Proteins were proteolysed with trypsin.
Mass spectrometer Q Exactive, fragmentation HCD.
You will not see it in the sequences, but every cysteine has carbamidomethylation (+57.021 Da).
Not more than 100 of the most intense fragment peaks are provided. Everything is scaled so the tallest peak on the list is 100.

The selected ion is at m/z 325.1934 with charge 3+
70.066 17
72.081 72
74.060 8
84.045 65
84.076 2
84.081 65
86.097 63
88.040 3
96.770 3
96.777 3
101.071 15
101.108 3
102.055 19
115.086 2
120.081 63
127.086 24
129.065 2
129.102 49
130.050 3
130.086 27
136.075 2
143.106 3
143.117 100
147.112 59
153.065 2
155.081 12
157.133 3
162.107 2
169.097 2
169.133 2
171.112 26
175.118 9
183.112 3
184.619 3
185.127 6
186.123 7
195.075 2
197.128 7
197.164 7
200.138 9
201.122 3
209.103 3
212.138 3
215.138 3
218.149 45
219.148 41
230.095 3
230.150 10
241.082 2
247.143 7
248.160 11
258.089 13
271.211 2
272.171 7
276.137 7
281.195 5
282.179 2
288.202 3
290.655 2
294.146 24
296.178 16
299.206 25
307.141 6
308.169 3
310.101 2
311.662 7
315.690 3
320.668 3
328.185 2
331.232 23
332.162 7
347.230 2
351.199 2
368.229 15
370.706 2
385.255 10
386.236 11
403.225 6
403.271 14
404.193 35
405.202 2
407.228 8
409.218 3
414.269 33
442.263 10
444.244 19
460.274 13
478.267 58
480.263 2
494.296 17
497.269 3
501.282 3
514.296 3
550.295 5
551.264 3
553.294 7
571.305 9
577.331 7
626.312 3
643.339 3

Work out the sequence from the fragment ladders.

Precursor neutral mass is 972.558 Da (m/z 325.1934, charge state 3+).

The y series is read from the C-terminus and starts from water plus a proton (19.018):
y1 147.112: +128.094 = K
y2 218.149: +71.037 = A
y3 331.232: +113.083 = L/I
y4 460.274: +129.042 = E
From the last y ion to the intact peptide (MH+): 513.29 = unidentified residues

b ladder from the N-terminus, baseline proton = 1.007:
b2 186.123: +185.116 = a gap that fits G + K (order open)
b3 299.206: +113.083 = L/I
b4 386.236: +87.030 = S
b5 514.296: +128.060 = Q
b6 643.339: +129.043 = E
From the last b ion up to MH+ less water: 312.22 = maybe R + R

Sequence with mass gaps: (185.116 Da)LSQELAK. Read L as L or I.

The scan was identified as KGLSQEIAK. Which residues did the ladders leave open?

185.116: KG, 185.116 by calculation
The peptide's calculated mass is 972.560 Da.

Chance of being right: 99%
Peak identities:
74.060 y1(2+)
84.045 E-H2O immonium
84.081 K-NH3 immonium
86.097 L/I immonium
101.071 Q immonium
101.108 a1
102.055 E immonium
129.102 y1-H2O
130.086 y1-NH3
147.112 y1
169.097 b2-NH3
184.619 b4-H2O(2+)
186.123 b2
200.138 y2-H2O
201.122 y2-NH3
218.149 y2
271.211 a3
281.195 b3-H2O
282.179 b3-NH3
299.206 b3
331.232 y3
368.229 b4-H2O
386.236 b4
442.263 y4-H2O
460.274 y4
497.269 b5-NH3
514.296 b5
571.305 y5-NH3
626.312 b6-NH3
643.339 b6